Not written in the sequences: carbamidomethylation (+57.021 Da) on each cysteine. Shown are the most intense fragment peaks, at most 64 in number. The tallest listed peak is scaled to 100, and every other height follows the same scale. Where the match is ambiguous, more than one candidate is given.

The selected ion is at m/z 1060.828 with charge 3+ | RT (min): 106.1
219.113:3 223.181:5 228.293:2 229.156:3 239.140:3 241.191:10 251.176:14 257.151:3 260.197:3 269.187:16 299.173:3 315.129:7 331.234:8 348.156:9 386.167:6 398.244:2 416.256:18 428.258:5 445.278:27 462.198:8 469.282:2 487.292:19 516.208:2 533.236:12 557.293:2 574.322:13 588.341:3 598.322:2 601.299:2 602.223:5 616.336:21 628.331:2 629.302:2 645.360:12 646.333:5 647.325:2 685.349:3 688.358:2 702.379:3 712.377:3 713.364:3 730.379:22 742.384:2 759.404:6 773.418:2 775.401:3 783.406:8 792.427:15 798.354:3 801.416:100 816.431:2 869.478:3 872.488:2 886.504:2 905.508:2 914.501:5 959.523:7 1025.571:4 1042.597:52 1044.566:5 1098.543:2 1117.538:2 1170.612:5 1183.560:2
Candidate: [Acetyl]-ITDDDLTMYWDDVKEQPFLQYHTHK (prob. 35%)
Observed mass: 3179.462 Da
Fragment matches: a2 (229.156), b2-H2O (239.140), b2 (257.151), b5 (602.223), y5 (685.349), b7-H2O (798.354), y17++ (1117.538), y9 (1170.612)

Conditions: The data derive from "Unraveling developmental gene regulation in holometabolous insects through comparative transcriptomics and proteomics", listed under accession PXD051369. Material from Bombyx mori was analysed. Proteins were subjected to digestion with trypsin. Acquisition: HCD on Orbitrap Exploris 480.